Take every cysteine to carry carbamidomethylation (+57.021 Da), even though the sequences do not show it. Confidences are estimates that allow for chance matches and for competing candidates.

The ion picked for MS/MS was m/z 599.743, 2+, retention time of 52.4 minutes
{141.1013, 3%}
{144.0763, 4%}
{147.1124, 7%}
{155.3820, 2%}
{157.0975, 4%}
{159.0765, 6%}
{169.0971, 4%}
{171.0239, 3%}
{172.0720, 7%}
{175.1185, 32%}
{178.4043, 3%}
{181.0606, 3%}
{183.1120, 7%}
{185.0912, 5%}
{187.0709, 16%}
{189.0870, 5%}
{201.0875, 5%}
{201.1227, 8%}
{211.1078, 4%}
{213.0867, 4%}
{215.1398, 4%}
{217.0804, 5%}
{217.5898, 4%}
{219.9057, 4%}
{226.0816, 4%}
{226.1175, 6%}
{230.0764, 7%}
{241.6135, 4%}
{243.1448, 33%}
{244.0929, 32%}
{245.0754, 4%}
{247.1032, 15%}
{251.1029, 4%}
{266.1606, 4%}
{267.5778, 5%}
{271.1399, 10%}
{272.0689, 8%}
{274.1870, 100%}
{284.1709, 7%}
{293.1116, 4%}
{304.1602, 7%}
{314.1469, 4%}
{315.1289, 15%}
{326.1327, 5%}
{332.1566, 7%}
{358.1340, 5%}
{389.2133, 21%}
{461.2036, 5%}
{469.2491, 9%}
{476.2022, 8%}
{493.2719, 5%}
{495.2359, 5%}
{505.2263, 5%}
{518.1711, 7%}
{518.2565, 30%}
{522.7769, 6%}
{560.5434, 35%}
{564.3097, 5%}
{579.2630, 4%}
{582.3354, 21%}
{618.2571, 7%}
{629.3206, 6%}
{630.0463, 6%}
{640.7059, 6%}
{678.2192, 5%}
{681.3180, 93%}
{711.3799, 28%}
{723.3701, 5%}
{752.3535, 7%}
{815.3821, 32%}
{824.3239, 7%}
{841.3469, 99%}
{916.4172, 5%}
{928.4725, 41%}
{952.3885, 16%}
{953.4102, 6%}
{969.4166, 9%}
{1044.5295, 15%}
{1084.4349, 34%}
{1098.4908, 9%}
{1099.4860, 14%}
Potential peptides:
1. [Carbamyl]-ADQCYEDVR - 99%
Modifications: carbamylation on the N-terminus | Molecular formula: C47H71N15O20S | Calculated mass: 1197.4721 Da | Bond coverage: 8 of 8 | Protein match: Coronin-1A (CORO1A, P31146) | Taxon: Homo sapiens
Marked peaks: y1 = 175.12 | internal-ED-CO = 217.08 | b2 = 230.08 | internal-DQ = 244.09 | internal-ED = 245.08 | y2 = 274.19 | internal-YE = 293.11 | y5-H2O++ = 332.16 | b3 = 358.13 | y3 = 389.21 | y7-H2O++ = 476.20 | y4 = 518.26 | y5 = 681.32 | y6-NH3 = 824.32 | y6 = 841.35 | y7-NH3 = 952.39 | y8 = 1084.43

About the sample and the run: organism=Homo sapiens. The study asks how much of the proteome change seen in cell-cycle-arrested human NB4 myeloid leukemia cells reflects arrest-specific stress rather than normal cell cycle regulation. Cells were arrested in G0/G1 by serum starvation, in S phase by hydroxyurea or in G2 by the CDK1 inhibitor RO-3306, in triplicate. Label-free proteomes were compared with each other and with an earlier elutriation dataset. Recorded for this sample: strain: NB4; material: cells; medium: RPMI-1640; method: label-free nanoLC-MS/MS, Q Exactive, Top10 HCD. The proteins had been digested by trypsin. Fragmentation | HCD.